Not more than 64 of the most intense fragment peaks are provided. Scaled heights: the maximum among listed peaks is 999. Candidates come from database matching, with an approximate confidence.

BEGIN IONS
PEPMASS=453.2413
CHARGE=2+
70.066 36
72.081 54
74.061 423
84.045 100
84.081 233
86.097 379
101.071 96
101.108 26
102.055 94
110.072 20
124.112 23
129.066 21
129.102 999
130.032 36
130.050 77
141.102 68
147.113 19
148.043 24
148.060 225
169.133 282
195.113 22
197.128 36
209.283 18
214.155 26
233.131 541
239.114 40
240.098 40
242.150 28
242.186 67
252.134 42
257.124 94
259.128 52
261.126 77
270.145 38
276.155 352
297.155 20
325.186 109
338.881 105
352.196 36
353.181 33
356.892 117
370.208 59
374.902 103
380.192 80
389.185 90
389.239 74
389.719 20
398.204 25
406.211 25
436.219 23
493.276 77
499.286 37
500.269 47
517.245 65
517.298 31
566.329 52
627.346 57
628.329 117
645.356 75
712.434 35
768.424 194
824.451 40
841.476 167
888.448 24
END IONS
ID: M[Oxidation]IQQIKE [99%]
Mods: oxidation on M1
Calculated mass: 904.4688 Da
Bonds covered: 5 of 6
Protein match: T-complex protein 1 subunit epsilon (CCT5, P48643)
Protein positions: 288-294
Species: Homo sapiens
Neutral mass: 904.468 Da
Explained peaks: a2+ (233.131) | imm L/I (86.097) | y2+ (276.155) | imm K-NH3 (84.081) | y1+ (148.060) | y5-NH3+ (628.329) | b3-CH4SO+ (325.186) | imm E-H2O (84.045) | imm Q (101.071) | imm E (102.055) | b3+ (389.185) | y1-H2O+ (130.050) | b2+ (261.126) | y5+ (645.356) | y3+ (389.239) | b4+ (517.245) | int IQQ (370.208) | y5-H2O+ (627.346) | b5-CH4SO+ (566.329) | y2-NH3+ (259.128) | y4-NH3+ (500.269) | y4-H2O+ (499.286) | b2-CH4SO+ (197.128) | y4+ (517.298) | imm K (101.108)

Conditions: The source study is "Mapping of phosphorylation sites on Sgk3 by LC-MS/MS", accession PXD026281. The sample under study is from Homo sapiens. The sample: strain: HEK 293T cells (expression host); material: purified recombinant Sgk3 protein; extract: GluC digest. The digestion used Glu-C. The data come from Q Exactive. These are deconvoluted peaks, so an ion of higher charge, the precursor included, can appear at its 1+ m/z.